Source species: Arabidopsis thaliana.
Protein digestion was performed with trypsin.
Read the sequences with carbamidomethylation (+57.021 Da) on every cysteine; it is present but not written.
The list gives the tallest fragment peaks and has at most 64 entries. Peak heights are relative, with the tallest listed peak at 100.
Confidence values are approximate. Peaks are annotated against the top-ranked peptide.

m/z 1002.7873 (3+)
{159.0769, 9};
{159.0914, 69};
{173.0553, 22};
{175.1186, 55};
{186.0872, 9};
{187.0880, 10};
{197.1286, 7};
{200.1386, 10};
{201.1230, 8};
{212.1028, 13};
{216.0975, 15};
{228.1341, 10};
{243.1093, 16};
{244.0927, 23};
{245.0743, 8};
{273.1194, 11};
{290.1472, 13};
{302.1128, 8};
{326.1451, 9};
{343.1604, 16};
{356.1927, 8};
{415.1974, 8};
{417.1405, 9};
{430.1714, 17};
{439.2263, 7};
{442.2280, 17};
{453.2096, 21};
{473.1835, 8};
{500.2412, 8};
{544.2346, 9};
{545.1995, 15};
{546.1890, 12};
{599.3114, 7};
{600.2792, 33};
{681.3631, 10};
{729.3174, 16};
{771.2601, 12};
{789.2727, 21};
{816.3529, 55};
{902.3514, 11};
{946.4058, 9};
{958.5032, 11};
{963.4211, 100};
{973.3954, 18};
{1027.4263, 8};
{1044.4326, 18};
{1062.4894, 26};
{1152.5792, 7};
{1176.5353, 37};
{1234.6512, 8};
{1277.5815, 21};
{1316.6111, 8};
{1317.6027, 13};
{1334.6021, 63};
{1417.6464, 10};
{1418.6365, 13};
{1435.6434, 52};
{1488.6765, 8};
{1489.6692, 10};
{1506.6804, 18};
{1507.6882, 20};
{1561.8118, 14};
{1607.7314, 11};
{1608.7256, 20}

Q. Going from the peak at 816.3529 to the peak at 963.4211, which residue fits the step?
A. A gap of 147.0682 fits phenylalanine (F), residue mass 147.0684.

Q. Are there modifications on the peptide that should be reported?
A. Negative.

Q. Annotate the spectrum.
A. y1 175.1186, y2 290.1472, y3 453.2096, y4 600.2792, y5 729.3174, y6 816.3529, y7 963.4211, y8 1062.4894, y9 1176.5353, y10 1277.5815, y11 1334.6021, y12 1435.6434, y13 1506.6804, y14 1607.7314, y26++ 1417.6464, b2 173.0553, b3 244.0927, b4 430.1714, b5 545.1995, b7 789.2727, b8 902.3514, b9 973.3954, b10 1044.4326, y2-NH3 273.1194, y7-NH3 946.4058, y12-NH3 1418.6365, y13-H2O 1488.6765, y13-NH3 1489.6692, b7-H2O 771.2601, a3 216.0975, int TG 159.0769, int GQ 186.0872, int LGG 228.1341, int GGQ 243.1093, int WD 302.1128, int LGGQ 356.1927, int WDD 417.1405, imm(W) 159.0914, y13 iso1 1507.6882, y14 iso1 1608.7256

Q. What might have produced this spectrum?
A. DGAWDDEIAALGGQTATGTNVFSEFYDR
Estimated probability: 0.99